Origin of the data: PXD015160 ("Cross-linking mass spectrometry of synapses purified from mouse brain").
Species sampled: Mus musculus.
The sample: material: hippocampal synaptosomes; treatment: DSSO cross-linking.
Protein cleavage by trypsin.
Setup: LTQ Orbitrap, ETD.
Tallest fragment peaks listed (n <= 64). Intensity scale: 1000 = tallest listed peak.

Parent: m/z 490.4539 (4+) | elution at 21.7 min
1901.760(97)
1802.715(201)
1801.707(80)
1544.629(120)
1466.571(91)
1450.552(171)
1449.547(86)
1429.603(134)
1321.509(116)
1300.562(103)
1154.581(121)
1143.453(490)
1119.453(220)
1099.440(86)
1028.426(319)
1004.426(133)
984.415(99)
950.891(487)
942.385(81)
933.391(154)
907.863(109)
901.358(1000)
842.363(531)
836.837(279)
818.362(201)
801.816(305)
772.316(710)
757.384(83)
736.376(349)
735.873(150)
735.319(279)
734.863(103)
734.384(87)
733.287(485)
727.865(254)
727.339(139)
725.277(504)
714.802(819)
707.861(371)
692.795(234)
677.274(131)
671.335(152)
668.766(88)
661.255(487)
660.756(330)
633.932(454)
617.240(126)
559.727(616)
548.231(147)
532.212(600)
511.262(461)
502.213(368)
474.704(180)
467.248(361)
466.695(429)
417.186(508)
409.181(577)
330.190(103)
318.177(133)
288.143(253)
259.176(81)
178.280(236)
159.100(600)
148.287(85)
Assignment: QLDHESDDADREDEER
Posterior probability: 0.99
Calculated mass: 1957.7886 Da | Bonds covered: 14 of 15 | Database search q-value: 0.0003 | Source protein: DmX-like protein 2 (Dmxl2, Q8BPN8) | Location: 418-433 | Protein's organism: Mus musculus | Precursor neutral mass: 1957.786 Da | Order taken from the database: D3-H4
Peak assignments:
159.10  z1
259.18  c2
288.14  z2
409.18  z6^2+
417.19  z3
466.70  z7^2+
502.21  z8^2+
511.26  c4
532.21  z4
548.23  y4
559.73  z9^2+
617.24  z10^2+
660.76  z11^2+
661.26  z5
677.27  y5
714.80  c12^2+
725.28  z12^2+
727.34  c6
772.32  c13^2+
818.36  z6+H
836.84  c14^2+
842.36  c7
901.36  c15^2+
907.86  z15^2+
933.39  z7+H
1004.43  z8+H
1028.43  c9
1119.45  z9+H
1143.45  c10
1321.51  z11+H
1449.55  z12
1450.55  z12+H
1801.71  c15